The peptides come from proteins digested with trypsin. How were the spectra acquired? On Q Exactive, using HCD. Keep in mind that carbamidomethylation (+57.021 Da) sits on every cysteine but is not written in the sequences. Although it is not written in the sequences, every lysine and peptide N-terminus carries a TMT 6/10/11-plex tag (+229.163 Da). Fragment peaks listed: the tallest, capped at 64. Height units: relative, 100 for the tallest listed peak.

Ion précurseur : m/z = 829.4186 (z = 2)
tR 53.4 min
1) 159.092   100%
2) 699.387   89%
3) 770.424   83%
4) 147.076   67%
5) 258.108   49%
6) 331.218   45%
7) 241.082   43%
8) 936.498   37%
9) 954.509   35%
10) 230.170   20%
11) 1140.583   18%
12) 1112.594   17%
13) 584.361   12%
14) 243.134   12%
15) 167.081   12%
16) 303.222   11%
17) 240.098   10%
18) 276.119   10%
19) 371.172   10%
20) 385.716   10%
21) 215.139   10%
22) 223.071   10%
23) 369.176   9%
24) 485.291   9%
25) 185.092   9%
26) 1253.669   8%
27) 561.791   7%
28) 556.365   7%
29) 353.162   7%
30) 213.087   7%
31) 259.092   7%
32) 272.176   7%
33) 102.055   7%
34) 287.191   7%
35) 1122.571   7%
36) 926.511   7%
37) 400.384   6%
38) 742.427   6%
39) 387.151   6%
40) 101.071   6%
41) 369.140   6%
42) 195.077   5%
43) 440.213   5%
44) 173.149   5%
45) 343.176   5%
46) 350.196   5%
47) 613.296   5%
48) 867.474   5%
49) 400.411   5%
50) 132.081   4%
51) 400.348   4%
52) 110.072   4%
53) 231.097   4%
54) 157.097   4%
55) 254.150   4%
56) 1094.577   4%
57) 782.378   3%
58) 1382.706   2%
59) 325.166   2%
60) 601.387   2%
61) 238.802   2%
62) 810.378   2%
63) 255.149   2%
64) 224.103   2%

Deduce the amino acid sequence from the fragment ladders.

Precursor m/z 829.4186, charge 2+, neutral mass 1656.823 Da.

The b ions, taken from the N-terminus, build up from a proton (1.007):
b1 331.218: +330.211 = T with the terminal +229.16
b3 485.291: +154.073 = a gap that may be G + P (this step gives no order)
b4 584.361: +99.070 = V
b5 699.387: +115.026 = D
b6 770.424: +71.037 = A
b7 867.474: +97.050 = P
b8 954.509: +87.035 = S
b9 1140.583: +186.074 = W
b10 1253.669: +113.086 = L/I
b11 1382.706: +129.037 = E
How far from the last b ion to MH+ minus water? 257.11 = a gap that may be A + W, or E + Q (this step gives no order)

Partial sequence: T{154.073}VDAPSWLE{257.11}. L is written for L/I.

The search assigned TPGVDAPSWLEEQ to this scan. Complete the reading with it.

The gap of 154.073 is PG, calculated 154.074.
The gap of 257.11 is EQ, calculated 257.101.
Its calculated mass is 1656.820 Da, and the precursor gives 1656.823.

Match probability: 99%
Fragment matches: {"y(1)": 147.076, "y(2)": 276.119, "b(1)": 331.218, "b(3)": 485.291, "b(4)": 584.361, "b(5)": 699.387, "b(6)": 770.424, "b(7)": 867.474, "b(8)": 954.509, "b(9)": 1140.583, "b(10)": 1253.669, "b(11)": 1382.706, "y(2)-H2O": 258.108, "y(2)-NH3": 259.092, "y(3)-H2O": 387.151, "b(8)-H2O": 936.498, "b(9)-H2O": 1122.571, "a(1)": 303.222, "a(4)": 556.365, "a(6)": 742.427, "a(8)": 926.511, "a(9)": 1112.594, "internal GV": 157.097, "internal PS-H2O": 167.081, "internal PS": 185.092, "internal LE-CO": 215.139, "internal LE": 243.134, "internal PGV": 254.150, "internal PSW-H2O": 353.162, "internal PGVD": 369.176, "internal PSW": 371.172, "internal PGVDA": 440.213, "internal PSWLE": 613.296, "imm. Q": 101.071, "imm. E": 102.055, "imm. W": 159.092, "cleaved tag": 230.170}